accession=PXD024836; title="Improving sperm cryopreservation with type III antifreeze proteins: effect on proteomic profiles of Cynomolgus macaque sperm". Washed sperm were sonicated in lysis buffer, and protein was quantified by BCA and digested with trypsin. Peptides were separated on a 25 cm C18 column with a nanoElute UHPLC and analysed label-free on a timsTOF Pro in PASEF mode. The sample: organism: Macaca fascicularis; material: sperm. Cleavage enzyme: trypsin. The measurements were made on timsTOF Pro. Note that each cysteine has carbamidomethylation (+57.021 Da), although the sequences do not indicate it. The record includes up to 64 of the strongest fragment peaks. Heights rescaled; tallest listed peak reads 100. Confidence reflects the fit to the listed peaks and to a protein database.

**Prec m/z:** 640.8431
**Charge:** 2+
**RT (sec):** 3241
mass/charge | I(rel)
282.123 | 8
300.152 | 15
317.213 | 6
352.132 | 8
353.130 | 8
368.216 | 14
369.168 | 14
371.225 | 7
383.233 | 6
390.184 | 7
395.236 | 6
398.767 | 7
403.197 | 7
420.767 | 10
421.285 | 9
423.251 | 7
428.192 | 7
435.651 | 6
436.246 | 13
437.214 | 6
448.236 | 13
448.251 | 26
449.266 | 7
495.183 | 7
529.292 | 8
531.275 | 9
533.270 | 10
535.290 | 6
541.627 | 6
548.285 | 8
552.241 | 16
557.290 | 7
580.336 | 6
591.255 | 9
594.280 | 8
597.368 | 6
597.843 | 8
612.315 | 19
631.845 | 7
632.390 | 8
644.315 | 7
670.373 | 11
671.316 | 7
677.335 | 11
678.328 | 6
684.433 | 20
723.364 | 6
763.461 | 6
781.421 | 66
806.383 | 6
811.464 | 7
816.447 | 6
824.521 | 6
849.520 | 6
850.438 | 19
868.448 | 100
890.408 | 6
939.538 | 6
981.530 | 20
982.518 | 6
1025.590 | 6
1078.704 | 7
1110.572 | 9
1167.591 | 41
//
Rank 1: LGELSGLYMGLK, probability 0.99
Modifications: none; Formula: C58H97N13O17S; Bond coverage: 9 of 11; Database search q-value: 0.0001; Observed mass: 1279.672 Da; Termini: one end was not made by the enzyme; Order not shown by the fragments: G10-K12
Assignments: y3 at 317.21, y4 at 448.25, y7 at 781.42, y8 at 868.45, y9 at 981.53, y10 at 1110.57, y11 at 1167.59, b3 at 300.15, b6 at 557.29, b7 at 670.37, y5-NH3 at 594.28, y8-H2O at 850.44, a6 at 529.29, LSGL internal at 371.23